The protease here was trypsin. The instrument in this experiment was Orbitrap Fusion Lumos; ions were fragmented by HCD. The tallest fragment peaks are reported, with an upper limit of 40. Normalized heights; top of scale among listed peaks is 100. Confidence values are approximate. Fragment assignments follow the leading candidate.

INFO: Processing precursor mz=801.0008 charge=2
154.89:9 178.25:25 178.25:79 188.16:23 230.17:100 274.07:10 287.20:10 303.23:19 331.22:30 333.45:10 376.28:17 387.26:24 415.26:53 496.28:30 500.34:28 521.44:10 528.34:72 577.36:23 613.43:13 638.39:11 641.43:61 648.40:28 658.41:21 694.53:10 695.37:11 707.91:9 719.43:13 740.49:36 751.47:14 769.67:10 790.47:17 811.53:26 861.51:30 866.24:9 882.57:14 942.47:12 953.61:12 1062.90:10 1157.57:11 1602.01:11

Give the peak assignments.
{"376.28": "y1", "577.36": "y4", "648.40": "y5", "719.43": "y6", "790.47": "y7", "861.51": "y8", "287.20": "b1", "415.26": "b2", "528.34": "b3", "641.43": "b4", "740.49": "b5", "811.53": "b6", "882.57": "b7", "953.61": "b8", "387.26": "a2", "500.34": "a3", "613.43": "a4", "230.17": "tag ion"}

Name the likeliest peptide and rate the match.
1. (+229.16)-GQLLVAAAAGSGK(+229.16) [firm]

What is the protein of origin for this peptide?
ATP-dependent helicase/nuclease subunit A (addA, B8FXD7), residues 18 to 30.

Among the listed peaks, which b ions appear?
b1, b2, b3, b4, b5, b6, b7 and b8.

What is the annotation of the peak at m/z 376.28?
mz=376.28; ion=y1; description=the last residue (K), charge 1+

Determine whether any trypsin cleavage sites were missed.
Missed cleavages: none.